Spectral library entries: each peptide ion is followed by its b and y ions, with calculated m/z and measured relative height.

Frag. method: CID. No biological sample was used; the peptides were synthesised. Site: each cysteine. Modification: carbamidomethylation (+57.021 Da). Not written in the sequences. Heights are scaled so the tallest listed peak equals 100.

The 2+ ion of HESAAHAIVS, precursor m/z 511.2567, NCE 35
205.118 (3.0) y2
267.109 (3.0) b2
317.141 (7.0) b6++
352.659 (41.0) b7++
409.201 (84.0) b8++
458.735 (100.0) b9++
496.215 (2.0) b5
633.274 (3.0) b6
704.311 (5.0) b7
755.405 (3.0) y8
817.395 (6.0) b8
884.447 (2.0) y9

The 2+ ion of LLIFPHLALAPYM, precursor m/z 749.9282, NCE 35
227.175 (3.0) b2
313.122 (5.0) y2
340.259 (4.0) b3
410.174 (43.0) y3
481.212 (20.0) y4
487.328 (3.0) b4
545.345 (1.0) b10++
580.302 (3.0) y10++
584.381 (2.0) b5
594.296 (9.0) y5
636.844 (9.0) y11++
665.333 (5.0) y6
675.403 (13.0) b12++
693.386 (6.0) y12++
721.440 (28.0) b6
778.417 (2.0) y7
834.524 (4.0) b7
905.561 (6.0) b8
915.476 (1.0) y8
1012.528 (15.0) y9
1018.645 (29.0) b9
1089.682 (100.0) b10
1159.597 (18.0) y10
1186.735 (2.0) b11
1272.681 (7.0) y11

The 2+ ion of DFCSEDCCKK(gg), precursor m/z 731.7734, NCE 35
261.156 (17.0) y1
263.103 (8.0) b2
389.251 (15.0) y2
423.133 (32.0) b3
510.165 (5.0) b4
520.710 (3.0) y7++
549.281 (20.0) y3
600.726 (100.0) y8++
601.699 (5.0) b9++
639.208 (9.0) b5
674.260 (30.0) y9++
709.312 (51.0) y4
754.235 (13.0) b6
824.339 (61.0) y5
914.266 (11.0) b7
953.382 (25.0) y6
1040.414 (74.0) y7
1074.296 (11.0) b8
1200.444 (9.0) y8
1202.391 (11.0) b9

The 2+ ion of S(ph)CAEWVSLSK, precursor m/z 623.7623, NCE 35
234.145 (17.0) y2
328.036 (12.0) b2
347.229 (12.0) y3
399.073 (17.0) b3
424.729 (4.0) y7++
434.261 (100.0) y4
460.248 (6.0) y8++
528.116 (35.0) b4
533.329 (55.0) y5
540.263 (5.0) y9++
714.195 (13.0) b5
719.409 (57.0) y6
813.264 (15.0) b6
848.451 (48.0) y7
900.296 (4.0) b7
919.488 (14.0) y8
1013.380 (6.0) b8
1100.412 (3.0) b9

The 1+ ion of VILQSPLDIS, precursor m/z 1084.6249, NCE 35
326.244 (3.0) b3
541.334 (7.0) b5
544.298 (17.0) y5
631.330 (7.0) y6
638.387 (1.0) b6
751.471 (6.0) b7
759.388 (5.0) y7
866.498 (28.0) b8
872.472 (10.0) y8
979.582 (100.0) b9

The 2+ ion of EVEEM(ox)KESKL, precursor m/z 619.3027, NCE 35
229.118 (15.8) b2
260.197 (10.5) y2
347.229 (36.8) y3
440.726 (21.1) y7++
476.271 (15.8) y4
487.203 (26.3) b4
489.708 (15.8) b8++
505.247 (47.4) y8++
553.755 (73.7) b9++
554.781 (100.0) y9++
604.366 (21.1) y5
751.402 (31.6) y6
762.334 (15.8) b6
880.444 (31.6) y7
891.376 (47.4) b7
978.408 (21.1) b8
1009.487 (36.8) y8

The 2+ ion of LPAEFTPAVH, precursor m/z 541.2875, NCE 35
156.077 (7.0) y1
211.144 (6.0) b2
255.145 (2.0) y2
282.181 (6.0) b3
326.182 (2.0) y3
400.701 (21.0) y7++
411.224 (15.0) b4
423.235 (14.0) y4
436.219 (5.0) y8++
484.745 (100.0) y9++
524.283 (20.0) y5
558.292 (4.0) b5
659.340 (4.0) b6
671.351 (24.0) y6
800.394 (13.0) y7
827.430 (2.0) b8
871.431 (25.0) y8
926.498 (20.0) b9
968.484 (3.0) y9

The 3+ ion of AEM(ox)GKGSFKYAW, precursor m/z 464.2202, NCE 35
201.087 (12.0) b2
205.097 (14.0) y1
276.134 (2.0) y2
339.150 (2.0) b7++
348.122 (2.0) b3
357.684 (2.0) y5++
401.200 (2.0) y6++
405.144 (2.0) b4
412.684 (5.0) b8++
429.711 (3.0) y7++
439.198 (2.0) y3
476.731 (1.0) b9++
493.758 (5.0) y8++
522.269 (10.0) y9++
533.239 (2.0) b5
558.263 (2.0) b10++
567.293 (8.0) y4
590.260 (1.0) b6
593.782 (17.0) b11++
595.787 (100.0) y10++
660.308 (7.0) y11++
714.361 (2.0) y5

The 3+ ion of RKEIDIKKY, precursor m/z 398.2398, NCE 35
182.081 (22.0) y1
207.627 (2.0) b3++
264.169 (4.0) b4++
276.181 (100.0) y4++
285.203 (6.0) b2
310.176 (10.0) y2
321.682 (15.0) b5++
333.695 (5.0) y5++
378.224 (5.0) b6++
390.237 (18.0) y6++
414.246 (13.0) b3
438.271 (15.0) y3
442.272 (11.0) b7++
506.319 (19.0) b8++
527.330 (4.0) b4
551.355 (12.0) y4
642.357 (58.0) b5
666.382 (5.0) y5
755.441 (5.0) b6
883.536 (4.0) b7

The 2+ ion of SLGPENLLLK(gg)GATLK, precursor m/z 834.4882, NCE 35
260.197 (1.0) y2
361.245 (10.0) y3
432.282 (3.0) y4
484.240 (3.0) b5
489.303 (41.0) y5
535.850 (2.0) y9++
590.340 (2.0) b10++
592.872 (2.0) y10++
598.283 (4.0) b6
618.851 (1.0) b11++
654.370 (2.0) b12++
657.393 (4.0) y11++
704.893 (5.0) b13++
705.919 (30.0) y12++
711.367 (11.0) b7
731.441 (41.0) y6
734.430 (100.0) y13++
761.435 (7.0) b14++
790.972 (11.0) y14++
824.451 (11.0) b8
844.525 (30.0) y7
937.535 (8.0) b9
957.609 (40.0) y8
1070.693 (17.0) y9
1179.673 (21.0) b10
1184.736 (13.0) y10
1236.695 (3.0) b11
1307.732 (6.0) b12
1313.779 (1.0) y11
1408.779 (4.0) b13
1410.832 (2.0) y12
1467.853 (4.0) y13
1521.864 (6.0) b14

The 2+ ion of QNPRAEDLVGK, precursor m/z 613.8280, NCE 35
204.134 (27.1) y2
243.109 (4.3) b2
266.160 (4.3) y5++
284.154 (2.9) b5++
303.203 (14.3) y3
330.682 (1.4) y6++
340.162 (4.3) b3
366.200 (1.4) y7++
406.188 (1.4) b7++
416.287 (80.0) y4
444.251 (4.3) y8++
462.730 (5.7) b8++
492.777 (12.9) y9++
496.263 (24.3) b4
512.265 (10.0) b9++
531.314 (17.1) y5
540.775 (30.0) b10++
549.799 (12.9) y10++
567.300 (14.3) b5
660.356 (2.9) y6
696.342 (10.0) b6
731.393 (2.9) y7
811.369 (100.0) b7
887.495 (1.4) y8
924.453 (28.6) b8
984.547 (14.3) y9
1023.522 (72.9) b9
1080.543 (18.6) b10
1098.590 (8.6) y10

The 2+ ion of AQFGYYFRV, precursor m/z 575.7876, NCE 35
200.103 (31.0) b2
274.187 (5.0) y2
347.171 (19.0) b3
404.193 (5.0) b4
421.256 (11.0) y3
476.240 (14.0) y7++
517.248 (35.0) b8++
540.269 (6.0) y8++
567.256 (54.0) b5
584.319 (27.0) y4
730.320 (6.0) b6
747.382 (13.0) y5
804.404 (45.0) y6
877.388 (2.0) b7
951.472 (100.0) y7
1033.489 (1.0) b8